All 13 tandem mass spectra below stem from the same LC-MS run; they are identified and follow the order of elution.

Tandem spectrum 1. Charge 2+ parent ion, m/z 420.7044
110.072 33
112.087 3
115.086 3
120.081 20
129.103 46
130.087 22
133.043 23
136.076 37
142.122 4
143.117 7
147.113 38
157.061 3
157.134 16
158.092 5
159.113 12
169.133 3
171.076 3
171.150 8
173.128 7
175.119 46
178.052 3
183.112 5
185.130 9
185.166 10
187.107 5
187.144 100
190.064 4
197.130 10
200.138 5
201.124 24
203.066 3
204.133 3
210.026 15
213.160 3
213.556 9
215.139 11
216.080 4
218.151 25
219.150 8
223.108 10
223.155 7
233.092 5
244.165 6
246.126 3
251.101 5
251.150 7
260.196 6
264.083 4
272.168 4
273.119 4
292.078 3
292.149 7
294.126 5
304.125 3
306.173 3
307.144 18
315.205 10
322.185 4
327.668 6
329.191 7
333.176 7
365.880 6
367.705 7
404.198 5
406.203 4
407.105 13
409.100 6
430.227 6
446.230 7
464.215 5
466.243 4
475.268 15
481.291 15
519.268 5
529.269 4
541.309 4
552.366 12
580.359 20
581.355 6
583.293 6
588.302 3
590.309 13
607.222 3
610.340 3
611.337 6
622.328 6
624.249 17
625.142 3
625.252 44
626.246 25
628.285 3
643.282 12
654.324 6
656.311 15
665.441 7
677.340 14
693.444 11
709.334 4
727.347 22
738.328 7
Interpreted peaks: 175.119 [y1] | 519.268 [y4] | 590.309 [y5] | 677.340 [y6] | 251.101 [b2] | 158.092 [y1-NH3] | 233.092 [b2-H2O] | 304.125 [b3-H2O] | 223.108 [a2] | 112.087 [imm R-NH3] | 133.043 [imm C(cam)] | 136.076 [imm Y]
ID: YSAIC[Carbamidomethyl]AR
Confidence: 90%

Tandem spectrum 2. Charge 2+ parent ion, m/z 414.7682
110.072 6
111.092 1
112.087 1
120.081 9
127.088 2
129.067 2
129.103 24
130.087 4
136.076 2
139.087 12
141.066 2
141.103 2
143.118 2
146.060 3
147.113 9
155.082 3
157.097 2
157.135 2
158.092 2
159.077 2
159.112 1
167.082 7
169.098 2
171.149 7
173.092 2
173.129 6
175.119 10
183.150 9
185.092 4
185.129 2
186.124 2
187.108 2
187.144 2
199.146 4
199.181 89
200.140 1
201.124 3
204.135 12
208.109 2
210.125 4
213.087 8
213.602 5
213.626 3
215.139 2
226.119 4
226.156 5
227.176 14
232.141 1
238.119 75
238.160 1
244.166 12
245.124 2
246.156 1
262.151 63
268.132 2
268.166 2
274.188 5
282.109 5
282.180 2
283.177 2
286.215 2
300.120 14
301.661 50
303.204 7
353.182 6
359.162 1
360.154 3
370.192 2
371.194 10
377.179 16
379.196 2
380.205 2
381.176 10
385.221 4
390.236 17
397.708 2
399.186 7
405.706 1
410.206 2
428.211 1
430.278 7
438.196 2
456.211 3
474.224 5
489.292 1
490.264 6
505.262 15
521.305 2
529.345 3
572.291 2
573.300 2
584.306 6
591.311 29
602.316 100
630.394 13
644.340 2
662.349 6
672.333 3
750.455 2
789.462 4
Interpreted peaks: 175.119 [y1] | 246.156 [y2] | 430.278 [y4] | 529.345 [y5] | 630.394 [y6] | 199.146 [b2] | 158.092 [y1-NH3] | 282.180 [b3-H2O] | 171.149 [a2] | 112.087 [imm R-NH3]
ID: VVTVIAAR
Confidence: 90%

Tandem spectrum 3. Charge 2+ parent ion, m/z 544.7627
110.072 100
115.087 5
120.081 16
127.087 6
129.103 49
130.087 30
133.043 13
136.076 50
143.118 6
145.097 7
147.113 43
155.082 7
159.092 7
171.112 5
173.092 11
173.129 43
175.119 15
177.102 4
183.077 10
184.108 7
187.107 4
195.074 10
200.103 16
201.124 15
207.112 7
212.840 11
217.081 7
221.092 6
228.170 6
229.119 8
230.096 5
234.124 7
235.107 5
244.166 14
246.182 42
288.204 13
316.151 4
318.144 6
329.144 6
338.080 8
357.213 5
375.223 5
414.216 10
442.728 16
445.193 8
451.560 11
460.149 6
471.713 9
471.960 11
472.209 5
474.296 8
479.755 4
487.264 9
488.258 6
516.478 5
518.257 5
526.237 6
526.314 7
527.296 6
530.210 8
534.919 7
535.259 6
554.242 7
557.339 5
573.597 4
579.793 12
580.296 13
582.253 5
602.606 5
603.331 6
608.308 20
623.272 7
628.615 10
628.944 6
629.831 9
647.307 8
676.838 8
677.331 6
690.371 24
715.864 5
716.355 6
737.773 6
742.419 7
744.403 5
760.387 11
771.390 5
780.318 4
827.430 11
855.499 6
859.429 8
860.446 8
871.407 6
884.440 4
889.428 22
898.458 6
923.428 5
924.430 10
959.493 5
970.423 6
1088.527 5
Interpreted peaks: 175.119 [y1] | 288.204 [y2] | 518.257 [y4] | 647.307 [y5] | 760.387 [y6] | 889.428 [y7] | 200.103 [b2] | 329.144 [b3] | 183.077 [b2-NH3] | 554.242 [b5-NH3] | 1088.527 [precursor]
ID: AQEIEDDLR
Confidence: 90%
Another precursor seems to contribute: NPC[Carbamidomethyl]SDSYHGPYAHSEVEVK (4+), giving 147.113 [y1] | 246.182 [y2] | 375.223 [y3] | 474.296 [y4] | 690.371 [y6] | 827.430 [y7]

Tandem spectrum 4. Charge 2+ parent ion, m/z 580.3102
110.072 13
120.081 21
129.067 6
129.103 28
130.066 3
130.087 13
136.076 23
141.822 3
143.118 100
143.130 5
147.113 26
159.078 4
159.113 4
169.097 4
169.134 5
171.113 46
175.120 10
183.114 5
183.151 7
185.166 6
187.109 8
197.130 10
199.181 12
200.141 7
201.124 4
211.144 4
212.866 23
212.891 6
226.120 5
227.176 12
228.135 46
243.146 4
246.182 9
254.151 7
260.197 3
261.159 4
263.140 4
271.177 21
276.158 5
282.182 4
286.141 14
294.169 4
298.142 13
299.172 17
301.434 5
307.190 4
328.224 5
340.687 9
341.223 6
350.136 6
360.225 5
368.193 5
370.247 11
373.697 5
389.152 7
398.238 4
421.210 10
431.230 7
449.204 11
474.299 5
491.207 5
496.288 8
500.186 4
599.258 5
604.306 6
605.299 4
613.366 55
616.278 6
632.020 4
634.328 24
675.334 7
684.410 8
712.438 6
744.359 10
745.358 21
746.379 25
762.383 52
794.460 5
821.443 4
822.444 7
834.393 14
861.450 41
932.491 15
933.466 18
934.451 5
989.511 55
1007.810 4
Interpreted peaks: 147.113 [y1] | 246.182 [y2] | 474.299 [y4] | 634.328 [y5] | 762.383 [y6] | 861.450 [y7] | 431.230 [y7++] | 932.491 [y8] | 989.511 [y9] | 171.113 [b2] | 228.135 [b3] | 299.172 [b4] | 398.238 [b5] | 129.103 [y1-H2O] | 130.087 [y1-NH3] | 745.358 [y6-NH3] | 143.118 [a2] | 200.141 [a3] | 271.177 [a4] | 370.247 [a5] | 129.067 [internal-GA] | 389.152 [internal-C[Carbamidomethyl]DL]
ID: GLGAVQC[Carbamidomethyl]DLVK
Confidence: 99%

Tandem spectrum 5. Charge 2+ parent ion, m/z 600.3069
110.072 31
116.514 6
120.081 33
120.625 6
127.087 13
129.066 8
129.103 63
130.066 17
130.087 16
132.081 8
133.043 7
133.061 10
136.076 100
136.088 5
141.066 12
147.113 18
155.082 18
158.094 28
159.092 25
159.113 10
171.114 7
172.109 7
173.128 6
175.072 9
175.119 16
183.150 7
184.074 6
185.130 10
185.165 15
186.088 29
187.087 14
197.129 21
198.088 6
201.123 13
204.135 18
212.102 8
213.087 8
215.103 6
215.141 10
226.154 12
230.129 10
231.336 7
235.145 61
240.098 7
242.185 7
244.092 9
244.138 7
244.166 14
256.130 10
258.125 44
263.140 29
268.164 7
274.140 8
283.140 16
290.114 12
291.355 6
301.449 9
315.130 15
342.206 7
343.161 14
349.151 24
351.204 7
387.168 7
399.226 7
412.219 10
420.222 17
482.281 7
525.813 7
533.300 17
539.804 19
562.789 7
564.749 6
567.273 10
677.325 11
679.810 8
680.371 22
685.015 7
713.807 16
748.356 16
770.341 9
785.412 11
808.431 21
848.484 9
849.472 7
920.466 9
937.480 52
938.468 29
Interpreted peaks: 175.119 [y1] | 420.222 [y4] | 533.300 [y5] | 680.371 [y6] | 808.431 [y7] | 937.480 [y8] | 263.140 [b2] | 158.094 [y1-NH3] | 235.145 [a2] | 120.081 [imm F] | 136.076 [imm Y]
ID: YVEQFLSGTR
Confidence: 99%

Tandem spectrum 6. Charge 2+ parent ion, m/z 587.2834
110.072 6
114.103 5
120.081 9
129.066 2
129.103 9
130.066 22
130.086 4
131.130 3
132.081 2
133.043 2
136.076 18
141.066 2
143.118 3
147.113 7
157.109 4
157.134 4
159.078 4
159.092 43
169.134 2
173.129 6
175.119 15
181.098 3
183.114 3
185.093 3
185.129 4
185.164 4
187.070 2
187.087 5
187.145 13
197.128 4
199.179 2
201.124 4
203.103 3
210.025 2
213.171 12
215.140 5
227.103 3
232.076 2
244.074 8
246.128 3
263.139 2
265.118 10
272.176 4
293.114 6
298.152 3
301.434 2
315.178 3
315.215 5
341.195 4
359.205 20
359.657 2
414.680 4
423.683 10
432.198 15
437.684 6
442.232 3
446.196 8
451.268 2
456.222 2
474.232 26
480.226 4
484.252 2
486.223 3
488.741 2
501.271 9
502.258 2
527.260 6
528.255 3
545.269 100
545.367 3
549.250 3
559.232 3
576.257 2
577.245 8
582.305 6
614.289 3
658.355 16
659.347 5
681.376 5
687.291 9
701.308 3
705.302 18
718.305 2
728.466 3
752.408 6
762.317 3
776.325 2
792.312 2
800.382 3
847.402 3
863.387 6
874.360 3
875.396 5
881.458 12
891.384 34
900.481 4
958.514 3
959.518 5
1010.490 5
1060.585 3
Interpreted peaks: 175.119 [y1] | 451.268 [y3] | 582.305 [y4] | 681.376 [y5] | 341.195 [y5++] | 752.408 [y6] | 881.458 [y7] | 1010.490 [y8] | 293.114 [b2] | 157.109 [y1-H2O] | 705.302 [b6-H2O] | 265.118 [a2] | 136.076 [imm Y]
ID: YEEAVMYIR
Confidence: 99%

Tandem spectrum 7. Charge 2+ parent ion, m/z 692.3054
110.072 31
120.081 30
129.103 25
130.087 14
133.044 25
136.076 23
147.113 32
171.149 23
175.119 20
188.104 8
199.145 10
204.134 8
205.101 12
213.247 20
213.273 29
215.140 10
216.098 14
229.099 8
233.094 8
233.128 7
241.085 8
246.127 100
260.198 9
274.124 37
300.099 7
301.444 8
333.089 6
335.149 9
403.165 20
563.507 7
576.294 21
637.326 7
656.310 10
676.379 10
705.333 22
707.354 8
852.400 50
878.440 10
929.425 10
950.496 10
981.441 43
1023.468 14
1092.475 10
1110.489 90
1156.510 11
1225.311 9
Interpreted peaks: 175.119 [y1] | 335.149 [y2] | 576.294 [y4] | 705.333 [y5] | 852.400 [y6] | 981.441 [y7] | 1110.489 [y8] | 274.124 [b2] | 403.165 [b3] | 1092.475 [y8-H2O] | 133.044 [a1] | 246.127 [a2] | 120.081 [imm F]
ID: C[Carbamidomethyl]LEEFEQLC[Carbamidomethyl]R
Confidence: 99%

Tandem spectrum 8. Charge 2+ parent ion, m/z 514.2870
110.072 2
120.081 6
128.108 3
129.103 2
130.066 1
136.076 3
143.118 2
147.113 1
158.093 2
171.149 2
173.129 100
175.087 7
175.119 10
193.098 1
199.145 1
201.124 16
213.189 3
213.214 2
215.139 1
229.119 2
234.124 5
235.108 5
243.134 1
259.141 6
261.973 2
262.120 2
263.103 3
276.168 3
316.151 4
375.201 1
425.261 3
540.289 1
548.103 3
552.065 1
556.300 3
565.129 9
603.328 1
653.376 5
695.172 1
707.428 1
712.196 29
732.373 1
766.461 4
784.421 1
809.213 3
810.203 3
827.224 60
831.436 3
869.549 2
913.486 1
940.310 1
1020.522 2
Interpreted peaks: 175.119 [y1] | 425.261 [y3] | 540.289 [y4] | 653.376 [y5] | 766.461 [y6] | 262.120 [b2] | 375.201 [b3] | 158.093 [y1-NH3] | 234.124 [a2] | 110.072 [imm H] | 120.081 [imm F]
ID: NFILDHLR
Confidence: 90%

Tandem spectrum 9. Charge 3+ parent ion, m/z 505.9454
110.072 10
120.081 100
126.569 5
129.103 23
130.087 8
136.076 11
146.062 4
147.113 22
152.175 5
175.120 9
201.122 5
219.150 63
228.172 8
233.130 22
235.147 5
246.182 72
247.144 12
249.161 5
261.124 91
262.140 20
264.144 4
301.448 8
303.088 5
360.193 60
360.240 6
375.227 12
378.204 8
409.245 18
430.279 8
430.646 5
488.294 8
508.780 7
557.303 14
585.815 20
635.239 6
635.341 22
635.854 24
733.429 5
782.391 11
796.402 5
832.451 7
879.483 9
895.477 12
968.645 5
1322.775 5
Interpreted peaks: 147.113 [y1] | 262.140 [y2] | 375.227 [y3] | 879.483 [y7] | 508.780 [y8++] | 557.303 [y9++] | 585.815 [y10++] | 635.341 [y11++] | 247.144 [b2] | 129.103 [y1-H2O] | 130.087 [y1-NH3] | 782.391 [b7-H2O] | 219.150 [a2] | 110.072 [imm H] | 120.081 [imm F] | 136.076 [imm Y]
ID: FVVGPHYDILIDK
Confidence: 99%

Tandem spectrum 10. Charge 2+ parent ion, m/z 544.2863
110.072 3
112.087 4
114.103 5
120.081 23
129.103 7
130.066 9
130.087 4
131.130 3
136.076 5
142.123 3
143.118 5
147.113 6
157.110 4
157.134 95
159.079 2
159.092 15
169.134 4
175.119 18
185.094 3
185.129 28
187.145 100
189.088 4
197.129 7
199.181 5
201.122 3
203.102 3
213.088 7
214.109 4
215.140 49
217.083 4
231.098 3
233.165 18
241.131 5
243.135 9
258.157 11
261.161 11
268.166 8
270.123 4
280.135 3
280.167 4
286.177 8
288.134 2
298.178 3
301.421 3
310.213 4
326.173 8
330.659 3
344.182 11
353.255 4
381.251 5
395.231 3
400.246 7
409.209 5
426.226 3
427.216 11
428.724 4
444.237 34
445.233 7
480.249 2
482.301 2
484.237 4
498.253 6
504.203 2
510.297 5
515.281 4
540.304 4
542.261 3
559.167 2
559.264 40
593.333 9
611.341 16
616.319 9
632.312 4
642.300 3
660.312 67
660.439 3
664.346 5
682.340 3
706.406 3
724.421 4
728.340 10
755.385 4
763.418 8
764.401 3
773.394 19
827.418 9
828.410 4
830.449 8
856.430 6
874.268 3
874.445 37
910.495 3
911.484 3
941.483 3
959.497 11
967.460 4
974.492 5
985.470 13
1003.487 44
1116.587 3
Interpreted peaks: 147.113 [y1] | 395.231 [y3] | 542.261 [y4] | 728.340 [y5] | 827.418 [y6] | 974.492 [y7] | 261.161 [b2] | 129.103 [y1-H2O] | 130.087 [y1-NH3] | 664.346 [y5-CH4SO] | 763.418 [y6-CH4SO] | 233.165 [a2] | 120.081 [imm F] | 159.092 [imm W]
ID: LFVWM[Oxidation]FTK
Confidence: 90%

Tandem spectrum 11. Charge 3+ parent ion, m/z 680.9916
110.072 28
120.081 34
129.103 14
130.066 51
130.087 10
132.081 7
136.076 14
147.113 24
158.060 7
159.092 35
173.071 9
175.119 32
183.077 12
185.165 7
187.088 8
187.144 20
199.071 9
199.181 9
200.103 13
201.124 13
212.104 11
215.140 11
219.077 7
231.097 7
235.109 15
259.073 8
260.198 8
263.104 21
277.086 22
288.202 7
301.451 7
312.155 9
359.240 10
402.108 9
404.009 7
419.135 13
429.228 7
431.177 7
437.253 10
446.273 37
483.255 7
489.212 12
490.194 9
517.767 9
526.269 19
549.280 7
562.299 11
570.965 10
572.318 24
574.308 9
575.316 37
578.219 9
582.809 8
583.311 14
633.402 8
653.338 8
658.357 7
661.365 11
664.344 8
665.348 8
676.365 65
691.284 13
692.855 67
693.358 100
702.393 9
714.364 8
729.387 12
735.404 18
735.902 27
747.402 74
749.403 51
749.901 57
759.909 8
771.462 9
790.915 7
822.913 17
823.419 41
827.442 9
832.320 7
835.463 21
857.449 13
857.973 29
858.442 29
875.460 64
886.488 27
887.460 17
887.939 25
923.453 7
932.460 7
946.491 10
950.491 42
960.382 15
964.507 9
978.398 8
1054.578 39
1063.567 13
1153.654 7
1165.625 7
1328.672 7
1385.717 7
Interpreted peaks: 147.113 [y1] | 260.198 [y2] | 187.144 [y3++] | 633.402 [y5] | 835.463 [y7] | 950.491 [y8] | 1063.567 [y9] | 582.809 [y10++] | 212.104 [b2] | 489.212 [b4] | 978.398 [b8] | 129.103 [y1-H2O] | 130.087 [y1-NH3] | 771.462 [y7-CH4SO] | 886.488 [y8-CH4SO] | 960.382 [b8-H2O] | 136.076 [imm Y] | 159.092 [imm W]
ID: NPNYDSWTIDSDIM[Oxidation]LIK
Confidence: 90%
Another precursor seems to contribute: ISVHYNIHSLYGLM[Oxidation]EAQATESALR (4+), giving 175.119 [y1] | 201.124 [b2] | 288.202 [y2] | 359.240 [y3] | 437.253 [b4] | 446.273 [y4] | 575.316 [y5] | 676.365 [y6] | 714.364 [b6] | 747.402 [y7] | 827.442 [b7] | 875.460 [y8] | 964.507 [b8]

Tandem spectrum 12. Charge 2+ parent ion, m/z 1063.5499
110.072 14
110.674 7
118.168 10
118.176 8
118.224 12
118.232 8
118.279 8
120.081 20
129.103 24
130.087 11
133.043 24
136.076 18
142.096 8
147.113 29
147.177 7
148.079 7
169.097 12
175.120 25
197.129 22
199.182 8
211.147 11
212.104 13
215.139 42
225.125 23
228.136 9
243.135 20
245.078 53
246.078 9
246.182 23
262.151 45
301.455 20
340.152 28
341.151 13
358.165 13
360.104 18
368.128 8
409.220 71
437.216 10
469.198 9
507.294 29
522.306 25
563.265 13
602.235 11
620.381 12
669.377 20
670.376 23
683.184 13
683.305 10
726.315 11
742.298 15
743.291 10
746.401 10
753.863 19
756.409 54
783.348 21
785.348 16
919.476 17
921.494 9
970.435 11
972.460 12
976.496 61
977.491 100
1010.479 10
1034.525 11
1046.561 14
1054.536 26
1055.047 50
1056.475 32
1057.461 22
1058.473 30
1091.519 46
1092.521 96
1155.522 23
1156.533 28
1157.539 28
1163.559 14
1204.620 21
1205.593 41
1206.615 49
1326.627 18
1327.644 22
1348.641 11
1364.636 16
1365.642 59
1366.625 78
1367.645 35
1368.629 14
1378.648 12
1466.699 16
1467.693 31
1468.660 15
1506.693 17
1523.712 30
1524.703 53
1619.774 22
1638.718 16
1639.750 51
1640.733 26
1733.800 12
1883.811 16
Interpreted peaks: 147.113 [y1] | 246.182 [y2] | 507.294 [y5] | 620.381 [y6] | 977.491 [b7] | 1034.525 [b8] | 1163.559 [b9] | 1378.648 [b11] | 1506.693 [b12] | 753.863 [b12++] | 1619.774 [b13] | 129.103 [y1-H2O] | 130.087 [y1-NH3] | 976.496 [y17-H2O++] | 1054.536 [precursor-H2O++] | 1055.047 [precursor-NH3++] | 228.136 [internal-IGG] | 120.081 [imm F] | 136.076 [imm Y]
ID: RPWIYFNGESQQIGGFVK
Confidence: 90%

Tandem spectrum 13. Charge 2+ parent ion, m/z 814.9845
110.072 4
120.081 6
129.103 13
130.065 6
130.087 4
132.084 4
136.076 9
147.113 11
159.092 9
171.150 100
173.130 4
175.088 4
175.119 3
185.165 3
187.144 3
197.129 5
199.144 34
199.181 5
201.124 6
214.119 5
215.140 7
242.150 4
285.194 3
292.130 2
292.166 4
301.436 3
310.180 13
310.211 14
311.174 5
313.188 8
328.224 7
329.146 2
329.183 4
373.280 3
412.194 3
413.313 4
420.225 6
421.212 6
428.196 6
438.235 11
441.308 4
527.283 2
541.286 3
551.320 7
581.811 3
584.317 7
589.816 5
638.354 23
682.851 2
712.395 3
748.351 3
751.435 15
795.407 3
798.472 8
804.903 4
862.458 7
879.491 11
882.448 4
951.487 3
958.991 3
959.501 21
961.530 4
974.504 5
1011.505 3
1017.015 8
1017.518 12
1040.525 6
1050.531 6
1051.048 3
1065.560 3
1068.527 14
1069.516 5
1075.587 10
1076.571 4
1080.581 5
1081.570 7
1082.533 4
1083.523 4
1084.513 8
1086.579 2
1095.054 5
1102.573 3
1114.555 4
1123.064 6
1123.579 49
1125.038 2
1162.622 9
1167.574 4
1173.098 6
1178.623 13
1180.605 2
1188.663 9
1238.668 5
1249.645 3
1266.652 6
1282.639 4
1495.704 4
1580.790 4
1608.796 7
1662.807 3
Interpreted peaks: 147.113 [y1] | 373.280 [y3] | 798.472 [y8] | 961.530 [y9] | 1075.587 [y10] | 1188.663 [y11] | 215.140 [b2] | 328.224 [b3] | 441.308 [b4] | 129.103 [y1-H2O] | 130.087 [y1-NH3] | 197.129 [b2-H2O] | 310.211 [b3-H2O] | 187.144 [a2] | 413.313 [a4] | 136.076 [imm Y]
ID: LTLIINYGPDGVLIK
Confidence: 90%

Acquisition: Sample: Danio rerio. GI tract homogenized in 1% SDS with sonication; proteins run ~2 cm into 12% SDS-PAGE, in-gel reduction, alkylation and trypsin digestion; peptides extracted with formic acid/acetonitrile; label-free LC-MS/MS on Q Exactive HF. Experimental condition: material: gastrointestinal tract. Proteolytic enzyme: trypsin. Precursors were fragmented using HCD; instrument: Q Exactive HF.